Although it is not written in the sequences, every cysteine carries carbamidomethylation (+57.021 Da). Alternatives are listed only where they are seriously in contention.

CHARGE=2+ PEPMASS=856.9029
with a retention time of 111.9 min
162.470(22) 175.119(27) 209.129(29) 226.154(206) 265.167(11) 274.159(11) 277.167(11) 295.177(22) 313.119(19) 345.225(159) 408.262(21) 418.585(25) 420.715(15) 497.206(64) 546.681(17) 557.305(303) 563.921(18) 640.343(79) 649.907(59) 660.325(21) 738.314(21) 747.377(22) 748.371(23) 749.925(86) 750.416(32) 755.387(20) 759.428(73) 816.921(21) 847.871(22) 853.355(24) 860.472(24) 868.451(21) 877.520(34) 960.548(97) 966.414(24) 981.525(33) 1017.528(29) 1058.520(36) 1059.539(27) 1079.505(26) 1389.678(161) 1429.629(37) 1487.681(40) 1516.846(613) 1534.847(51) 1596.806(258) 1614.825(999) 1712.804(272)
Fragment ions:
ion	m/z
y1	175.119
y3	345.225
y5	557.305
y6	738.314
y7	853.355
y8	966.414
y9	1079.505
y12	1487.681
b2	226.154
b6	747.377
b7	860.472
y6-H3PO4	640.343
y8-H3PO4	868.451
y9-H3PO4	981.525
y12-H3PO4	1389.678
b2-NH3	209.129
b3-H3PO4	295.177
b4-H3PO4	408.262
b8-H3PO4	877.520
b9-H3PO4	1058.520
p	1712.804
Proposed sequence: KPS(ph)LQLLDT(ph)PDGLR (95%)
Mods: phosphorylation on S3 and phosphorylation on T9; Molecular formula: C68H119N19O28P2; Precursor error: -2.0 ppm; Intensity explained: 37%; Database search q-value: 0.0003; Source protein: Synaptotagmin-12-like (LOC113043202, A0A6P6JEJ3); Position in protein: 95-108

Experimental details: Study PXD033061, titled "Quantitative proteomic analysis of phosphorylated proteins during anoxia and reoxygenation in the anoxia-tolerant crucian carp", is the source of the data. Species of origin: Carassius carassius. Sample conditions: material: brain; extract: phosphopeptides (TiO2 enrichment). The digest was prepared with trypsin. MS instrument: Q Exactive.